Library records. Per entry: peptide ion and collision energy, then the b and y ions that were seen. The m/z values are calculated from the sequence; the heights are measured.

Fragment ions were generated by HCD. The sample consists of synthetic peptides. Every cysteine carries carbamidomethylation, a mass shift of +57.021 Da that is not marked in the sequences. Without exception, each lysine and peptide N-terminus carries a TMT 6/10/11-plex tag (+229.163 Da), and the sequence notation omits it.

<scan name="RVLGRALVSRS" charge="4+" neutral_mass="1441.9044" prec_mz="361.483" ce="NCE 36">
<Mz>106.050 193.639 224.629 243.174 262.151 271.187 294.866 299.716 328.226 332.561 349.183 365.583 386.271 394.594 406.277 423.251 441.795 448.251 479.793 498.337 529.327 547.872 561.336 591.388 632.373 655.445</Mz>
<rel>0.074 0.427 0.015 0.044 0.471 0.485 0.074 0.088 0.250 0.103 1.000 0.074 0.044 0.206 0.044 0.662 0.029 0.941 0.485 0.088 0.191 0.044 0.221 0.074 0.177 0.059</rel>
<ann>"y1" "b1++" "y4++" "b2++" "y2" "b5+++" "b6+++" "b3++" "b4++" "b7+++" "y3" "b8+++" "b1" "b9+++" "b5++" "y8++" "b6++" "y4" "y9++" "b7++" "y10++" "b8++" "y5" "b9++" "y6" "b4"</ann>
</scan>

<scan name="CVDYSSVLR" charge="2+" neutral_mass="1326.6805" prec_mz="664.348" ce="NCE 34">
<Mz>175.119 288.203 387.271 474.303 561.336 604.296 724.399 767.360 854.392 941.424 1040.492 1153.576</Mz>
<rel>1.000 0.070 0.040 0.060 0.130 0.490 0.150 0.240 0.260 0.700 0.480 0.370</rel>
<ann>"y1" "y2" "y3" "y4" "y5" "b3" "y6" "b4" "b5" "b6" "b7" "b8"</ann>
</scan>

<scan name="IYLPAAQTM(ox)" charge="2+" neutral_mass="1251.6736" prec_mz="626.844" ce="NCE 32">
<Mz>166.053 267.101 343.254 395.159 466.197 506.318 619.402 634.286 716.454 787.492 858.529 986.587 1087.635</Mz>
<rel>0.310 0.490 0.160 0.020 0.010 0.290 1.000 0.030 0.050 0.670 0.580 0.320 0.060</rel>
<ann>"y1" "y2" "b1" "y3" "y4" "b2" "b3" "y6" "b4" "b5" "b6" "b7" "b8"</ann>
</scan>